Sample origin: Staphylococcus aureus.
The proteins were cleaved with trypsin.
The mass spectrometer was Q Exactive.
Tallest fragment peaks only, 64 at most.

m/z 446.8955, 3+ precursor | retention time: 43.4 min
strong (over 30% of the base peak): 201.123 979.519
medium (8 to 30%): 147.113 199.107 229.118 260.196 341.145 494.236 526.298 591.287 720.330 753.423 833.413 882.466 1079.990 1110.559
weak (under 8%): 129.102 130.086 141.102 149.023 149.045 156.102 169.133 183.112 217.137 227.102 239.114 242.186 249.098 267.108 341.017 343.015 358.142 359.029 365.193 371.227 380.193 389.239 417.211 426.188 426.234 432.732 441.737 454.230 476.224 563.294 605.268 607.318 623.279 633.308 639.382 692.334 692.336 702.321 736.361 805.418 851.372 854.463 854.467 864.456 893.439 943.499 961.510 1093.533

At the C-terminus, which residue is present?
K, that is, lysine.

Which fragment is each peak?
147.113 y1; 260.196 y2; 389.239 y3; 526.298 y4; 639.382 y5; 753.423 y6; 882.466 y7; 441.737 y7^2+; 979.519 y8; 1110.559 y9; 229.118 b2; 129.102 y1-18; 130.086 y1-17; 242.186 y2-18; 371.227 y3-18; 864.456 y7-18; 432.732 y7-18^2+; 961.510 y8-18; 1093.533 y9-17; 201.123 a2; 199.107 internal PE-28; 227.102 internal PE; 239.114 internal HE-28; 249.098 internal HE-18; 267.108 internal HE; 341.145 internal PEN; 358.142 internal MPE; 365.193 internal NLH; 380.193 internal LHE; 454.230 internal PENL; 494.236 internal ENLH; 591.287 internal PENLH; 720.330 internal PENLHE

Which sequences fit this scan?
DLMPENLHEIK [0.99]